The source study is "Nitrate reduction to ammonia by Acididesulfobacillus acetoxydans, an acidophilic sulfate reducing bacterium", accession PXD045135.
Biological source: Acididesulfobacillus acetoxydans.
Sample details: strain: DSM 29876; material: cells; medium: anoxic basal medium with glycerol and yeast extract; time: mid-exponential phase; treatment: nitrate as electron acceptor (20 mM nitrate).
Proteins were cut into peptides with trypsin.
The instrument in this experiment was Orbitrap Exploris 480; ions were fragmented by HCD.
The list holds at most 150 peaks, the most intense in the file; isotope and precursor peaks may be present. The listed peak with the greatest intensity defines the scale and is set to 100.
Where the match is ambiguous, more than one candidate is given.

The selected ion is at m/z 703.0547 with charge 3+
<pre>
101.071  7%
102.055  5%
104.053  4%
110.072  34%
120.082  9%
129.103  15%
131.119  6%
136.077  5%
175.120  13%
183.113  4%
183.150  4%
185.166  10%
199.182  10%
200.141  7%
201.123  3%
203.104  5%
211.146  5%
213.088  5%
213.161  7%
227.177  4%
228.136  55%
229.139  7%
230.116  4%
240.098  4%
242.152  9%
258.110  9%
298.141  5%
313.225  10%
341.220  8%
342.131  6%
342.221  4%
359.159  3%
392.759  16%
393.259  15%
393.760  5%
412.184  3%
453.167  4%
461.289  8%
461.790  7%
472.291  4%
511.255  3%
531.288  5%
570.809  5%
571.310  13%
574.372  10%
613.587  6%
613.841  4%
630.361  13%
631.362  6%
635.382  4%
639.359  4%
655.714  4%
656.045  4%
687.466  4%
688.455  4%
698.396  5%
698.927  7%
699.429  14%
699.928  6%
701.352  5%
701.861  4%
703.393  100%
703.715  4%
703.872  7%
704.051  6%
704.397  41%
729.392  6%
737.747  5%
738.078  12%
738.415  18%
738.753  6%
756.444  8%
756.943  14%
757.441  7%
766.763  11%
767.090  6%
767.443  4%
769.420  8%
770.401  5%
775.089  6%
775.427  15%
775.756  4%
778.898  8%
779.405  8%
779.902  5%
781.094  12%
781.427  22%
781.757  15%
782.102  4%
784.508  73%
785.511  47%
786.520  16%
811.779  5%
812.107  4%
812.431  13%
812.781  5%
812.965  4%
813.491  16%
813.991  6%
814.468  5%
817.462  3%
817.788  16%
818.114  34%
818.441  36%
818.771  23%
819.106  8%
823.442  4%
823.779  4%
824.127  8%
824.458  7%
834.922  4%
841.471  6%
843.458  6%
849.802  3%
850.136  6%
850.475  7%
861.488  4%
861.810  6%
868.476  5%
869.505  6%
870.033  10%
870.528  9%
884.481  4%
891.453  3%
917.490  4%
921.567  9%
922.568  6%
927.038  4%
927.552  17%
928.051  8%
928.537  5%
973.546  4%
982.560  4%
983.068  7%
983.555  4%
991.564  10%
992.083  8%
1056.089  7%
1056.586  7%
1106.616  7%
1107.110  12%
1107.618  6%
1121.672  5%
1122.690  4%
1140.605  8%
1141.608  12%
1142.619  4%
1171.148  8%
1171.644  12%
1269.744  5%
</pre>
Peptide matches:
* QVILEDVAVPAENVVGELGR (leaning)
* VQILEDVAVPAENVVGELGR (doubtful)
Two adjacent residues could be the other way round.
Observed mass: 2106.142 Da
Fragment assignments (best match): b2 228.136 | y1 175.120 | y6 630.361 | y11 M+1 1141.608 | a3 313.225 | y11 1140.605 | b3 341.220 | b2 M+1 229.139 | a2 200.141 | a1 101.071 | y6 M+1 631.362 | imm(E) 102.055 | y5 531.288 | b8 868.476 | y11++ 570.809 | y11 M+2 1142.619 | b3 M+1 342.221